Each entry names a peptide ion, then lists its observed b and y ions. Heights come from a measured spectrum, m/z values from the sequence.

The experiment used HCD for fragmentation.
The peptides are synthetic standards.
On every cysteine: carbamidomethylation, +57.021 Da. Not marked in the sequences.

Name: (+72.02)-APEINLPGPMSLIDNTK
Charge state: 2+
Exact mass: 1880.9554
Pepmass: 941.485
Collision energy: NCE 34
peak, mz, Int., Annotation
1, 144.0655, 1, b_1
2, 147.1128, 2, y_1
3, 241.1183, 18, b_2
4, 248.1605, 3, y_2
5, 362.2034, 5, y_3
6, 370.1609, 52, b_3
7, 477.2303, 9, y_4
8, 483.2449, 21, b_4
9, 509.7655, 1, y_9^2+
10, 538.2762, 1, y_10^2+
11, 586.8026, 4, y_11^2+
12, 590.3144, 9, y_5
13, 597.2878, 5, b_5
14, 643.3447, 1, y_12^2+
15, 703.3985, 5, y_6
16, 710.3719, 10, b_6
17, 790.4305, 8, y_7
18, 921.4710, 1, y_8
19, 1018.5237, 11, y_9
20, 1075.5452, 10, y_10
21, 1172.5980, 100, y_11
22, 1285.6820, 7, y_12
23, 1399.7250, 8, y_13
24, 1512.8091, 1, y_14
25, 1641.8517, 1, y_15

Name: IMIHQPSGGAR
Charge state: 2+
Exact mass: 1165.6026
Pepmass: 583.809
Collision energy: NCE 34
peak, mz, Int., Annotation
1, 175.1190, 7, y_1
2, 224.1192, 1, y_5^2+
3, 245.1318, 21, b_2
4, 246.1561, 1, y_2
5, 272.6455, 1, y_6^2+
6, 303.1775, 1, y_3
7, 336.6748, 1, y_7^2+
8, 358.2159, 1, b_3
9, 360.1990, 2, y_4
10, 405.2043, 27, y_8^2+
11, 447.2310, 3, y_5
12, 461.7463, 6, y_9^2+
13, 495.2748, 11, b_4
14, 527.2665, 8, y_10^2+
15, 544.2838, 100, y_6
16, 623.3334, 9, b_5
17, 672.3423, 41, y_7
18, 809.4012, 38, y_8
19, 921.4611, 1, b_9
20, 922.4854, 18, y_9
21, 992.4982, 1, b_10
22, 1053.5259, 3, y_10

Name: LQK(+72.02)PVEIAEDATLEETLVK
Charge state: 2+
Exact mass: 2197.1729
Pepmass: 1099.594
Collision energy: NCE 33
peak, mz, Int., Annotation
1, 147.1128, 7, y_1
2, 242.1499, 47, b_2
3, 246.1812, 7, y_2
4, 442.2660, 100, b_3
5, 460.3130, 18, y_4
6, 589.3555, 7, y_5
7, 718.3981, 14, y_6
8, 767.4298, 8, b_6
9, 831.4822, 8, y_7
10, 979.0224, 8, y_17^2+
11, 1003.5670, 15, y_9
12, 1118.5940, 13, y_10
13, 1247.6366, 20, y_11
14, 1318.6737, 50, y_12
15, 1431.7577, 21, y_13
16, 1560.8003, 17, y_14
17, 1756.9215, 43, y_16

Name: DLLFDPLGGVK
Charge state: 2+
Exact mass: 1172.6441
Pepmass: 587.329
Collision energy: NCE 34
peak, mz, Int., Annotation
1, 147.1128, 8, y_1
2, 229.1183, 70, b_2
3, 246.1812, 7, y_2
4, 285.6841, 1, y_6^2+
5, 303.2027, 5, y_3
6, 342.2024, 18, b_3
7, 343.1976, 3, y_7^2+
8, 360.2242, 19, y_4
9, 473.3082, 3, y_5
10, 570.3610, 100, y_6
11, 685.3879, 36, y_7
12, 832.4564, 61, y_8
13, 945.5404, 29, y_9

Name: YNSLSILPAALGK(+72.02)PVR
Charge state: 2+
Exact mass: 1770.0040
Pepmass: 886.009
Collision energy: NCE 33
peak, mz, Int., Annotation
1, 175.1190, 4, y_1
2, 278.1135, 11, b_2
3, 365.1456, 10, b_3
4, 371.2401, 6, y_3
5, 442.2716, 1, y_8^2+
6, 478.2296, 2, b_4
7, 490.7980, 1, y_9^2+
8, 565.2617, 2, b_5
9, 571.3562, 1, y_4
10, 628.3777, 6, y_5
11, 678.3457, 1, b_6
12, 741.4617, 4, y_6
13, 791.4298, 1, b_7
14, 812.4988, 4, y_7
15, 883.5359, 3, y_8
16, 980.5887, 100, y_9
17, 1093.6729, 31, y_10
18, 1206.7568, 12, y_11
19, 1293.7889, 19, y_12
20, 1406.8729, 2, y_13
21, 1493.9050, 3, y_14